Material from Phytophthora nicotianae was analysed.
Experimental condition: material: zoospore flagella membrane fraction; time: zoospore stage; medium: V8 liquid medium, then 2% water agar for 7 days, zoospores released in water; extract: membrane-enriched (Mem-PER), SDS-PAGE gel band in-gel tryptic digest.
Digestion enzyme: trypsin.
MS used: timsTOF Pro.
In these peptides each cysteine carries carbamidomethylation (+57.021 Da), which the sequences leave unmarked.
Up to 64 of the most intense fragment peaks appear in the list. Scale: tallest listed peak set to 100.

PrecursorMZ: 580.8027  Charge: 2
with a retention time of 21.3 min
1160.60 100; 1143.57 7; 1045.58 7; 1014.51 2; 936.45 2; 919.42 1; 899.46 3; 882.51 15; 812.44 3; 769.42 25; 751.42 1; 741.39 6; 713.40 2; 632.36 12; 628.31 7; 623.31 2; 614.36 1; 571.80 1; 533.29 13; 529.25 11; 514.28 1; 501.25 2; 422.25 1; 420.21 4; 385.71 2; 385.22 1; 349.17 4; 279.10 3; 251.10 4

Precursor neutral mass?
With 1.00728 as the proton mass, (m/z − 1.00728) × 2 = 1159.591 Da.

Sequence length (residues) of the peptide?
10 residues in total.

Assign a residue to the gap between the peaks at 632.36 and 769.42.
gap=137.06; residue=histidine (H); residue mass=137.06

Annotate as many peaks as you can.
a2	251.10
y3	349.17
y7++	385.22
y4	420.21
a4	501.25
y9-H2O++	514.28
b4	529.25
y5	533.29
prec-H2O++	571.80
y6-H2O	614.36
b5	628.31
y6	632.36
a6	713.40
b6	741.39
y7-H2O	751.42
y7	769.42
b7	812.44
y8	882.51
b8	899.46
b9	1014.51
y9	1045.58
prec	1160.60

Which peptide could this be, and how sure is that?
DYLHVIASDK, probability 99%

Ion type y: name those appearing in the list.
y3, y4, y5, y6, y7, y8 and y9.

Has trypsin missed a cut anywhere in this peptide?
None were missed.

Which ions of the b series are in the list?
b4, b5, b6, b7, b8 and b9.

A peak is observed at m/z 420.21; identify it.
The ion at m/z 420.21 is y4, corresponding to the last 4 residues (ASDK), charge 1+.